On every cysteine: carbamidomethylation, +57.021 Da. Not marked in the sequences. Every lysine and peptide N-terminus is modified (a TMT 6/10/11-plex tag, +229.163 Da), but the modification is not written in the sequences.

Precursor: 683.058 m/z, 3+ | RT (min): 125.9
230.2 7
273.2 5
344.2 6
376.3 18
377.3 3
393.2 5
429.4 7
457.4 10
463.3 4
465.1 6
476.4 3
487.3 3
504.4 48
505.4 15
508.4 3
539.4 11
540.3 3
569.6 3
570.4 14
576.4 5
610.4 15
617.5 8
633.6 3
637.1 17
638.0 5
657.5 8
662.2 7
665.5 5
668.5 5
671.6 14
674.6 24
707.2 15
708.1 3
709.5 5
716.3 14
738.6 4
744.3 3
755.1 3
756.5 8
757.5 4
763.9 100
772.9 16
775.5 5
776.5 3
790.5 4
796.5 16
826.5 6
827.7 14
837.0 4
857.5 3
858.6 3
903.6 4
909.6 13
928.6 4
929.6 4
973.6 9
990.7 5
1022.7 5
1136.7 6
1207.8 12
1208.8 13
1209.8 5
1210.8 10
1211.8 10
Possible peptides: {"VFPNGLASQEGTIQK": "90%"}
Modifications: only the fixed ones
Bond coverage: 8 of 14
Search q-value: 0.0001
Observed mass: 2046.152 Da
Peak labels: 763.9 = b13-H2O++; 504.4 = y2+; 376.3 = y1+; 637.1 = b10++; 505.4 = y2+ M+1; 707.2 = b12-H2O++; 716.3 = b12++; 827.7 = b14-H2O++; 617.5 = y3+; 775.5 = y5+; 665.5 = b11++; 928.6 = b7+; 857.5 = b6+; 476.4 = b2+; 776.5 = y5+ M+1; 487.3 = y2-NH3+; 377.3 = y1+ M+1

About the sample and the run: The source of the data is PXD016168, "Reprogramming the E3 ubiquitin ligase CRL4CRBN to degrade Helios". The sample was prepared from Homo sapiens. The sample: run type: fraction series; strain: Jurkat; material: cells; health: T-cell acute lymphoblastic leukemia cell line; time: 4 hours; tmt channels: vehicle (DMSO) x3, ALV1 1 µM, ALV2 1 µM; fraction: 14. Protein cleavage by trypsin. The measurements used Orbitrap Fusion Lumos as the mass spectrometer and CID for fragmentation. Fragment m/z values are accurate only to about 0.5.